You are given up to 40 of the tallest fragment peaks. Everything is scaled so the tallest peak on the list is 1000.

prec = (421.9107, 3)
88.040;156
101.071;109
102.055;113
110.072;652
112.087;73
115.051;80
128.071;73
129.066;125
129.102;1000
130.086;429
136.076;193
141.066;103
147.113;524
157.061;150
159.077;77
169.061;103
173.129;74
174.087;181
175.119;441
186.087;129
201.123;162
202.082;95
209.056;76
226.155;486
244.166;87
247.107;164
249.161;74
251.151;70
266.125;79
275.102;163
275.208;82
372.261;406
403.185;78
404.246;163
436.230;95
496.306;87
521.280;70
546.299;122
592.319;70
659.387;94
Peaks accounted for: 101.07: immonium Q; 110.07: immonium H; 129.10: y(1)-18; 130.09: y(1)-17; 147.11: y(1); 174.09: a(2); 202.08: b(2); 275.21: y(2); 372.26: y(3); 404.25: y(7)^2; 436.23: internal HQAV; 496.31: y(9)^2
First choice: NSAALHQAVPKK
Estimated probability: 99%
Elemental formula: C55H94N18O16
Share of listed intensity explained: 51%
Observed mass: 1262.710 Da
Order taken from the database: N1-S2, A4-L5, H6-V9

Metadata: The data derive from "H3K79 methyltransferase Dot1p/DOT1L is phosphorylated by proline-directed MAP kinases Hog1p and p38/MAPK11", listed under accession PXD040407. The biological material was derived from Saccharomyces cerevisiae. Peptides analysed by nano-LC-MS/MS with HCD on an Orbitrap (Q Exactive). Sample details: material: purified Dot1p protein (gel band). The proteins were cleaved with trypsin. The experiment used Q Exactive HF as its mass spectrometer.